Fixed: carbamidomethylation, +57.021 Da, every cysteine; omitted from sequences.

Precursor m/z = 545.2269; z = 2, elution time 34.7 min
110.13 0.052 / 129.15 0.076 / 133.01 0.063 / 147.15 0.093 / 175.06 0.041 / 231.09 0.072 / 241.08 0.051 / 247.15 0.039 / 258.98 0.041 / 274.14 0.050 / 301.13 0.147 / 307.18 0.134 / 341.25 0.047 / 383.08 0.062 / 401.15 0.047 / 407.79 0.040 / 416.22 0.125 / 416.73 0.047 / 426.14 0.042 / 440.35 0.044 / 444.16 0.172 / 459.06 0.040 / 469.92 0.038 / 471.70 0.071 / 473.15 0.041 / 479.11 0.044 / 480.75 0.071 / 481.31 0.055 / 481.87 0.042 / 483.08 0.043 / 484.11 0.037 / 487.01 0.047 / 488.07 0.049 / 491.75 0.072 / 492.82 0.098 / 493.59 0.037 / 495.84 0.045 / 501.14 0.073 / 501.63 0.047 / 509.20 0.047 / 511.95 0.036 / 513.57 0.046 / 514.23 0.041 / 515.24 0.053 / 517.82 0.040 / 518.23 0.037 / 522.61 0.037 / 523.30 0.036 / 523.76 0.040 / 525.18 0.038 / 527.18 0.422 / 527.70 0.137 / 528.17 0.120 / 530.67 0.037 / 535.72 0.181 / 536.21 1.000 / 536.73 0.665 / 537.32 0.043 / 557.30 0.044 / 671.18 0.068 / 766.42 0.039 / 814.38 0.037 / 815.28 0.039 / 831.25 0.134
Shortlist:
1. EECNIHCK | 0.99
Molecular formula: C42H68N14O16S2
Mass error: +1.2 ppm
Taxon: Mus musculus
Residues whose order the peaks leave open: C3-N4
Identified fragments:
- 110.13: H immonium
- 129.15: y1-H2O
- 147.15: y1
- 231.09: a2
- 241.08: b2-H2O
- 258.98: b2
- 307.18: y2
- 401.15: b3-H2O
- 416.22: y6^2+
- 426.14: y3-H2O
- 444.16: y3
- 536.21: prec-H2O^2+
- 557.30: y4
- 814.38: y6-NH3
- 831.25: y6

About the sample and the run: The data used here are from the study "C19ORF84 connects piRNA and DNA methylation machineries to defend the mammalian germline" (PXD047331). Organism of origin: Mus musculus. Cleaved with trypsin. Spectra were recorded on Orbitrap Fusion Lumos using HCD fragmentation. The fragment scans are low resolution (about ±0.5 m/z).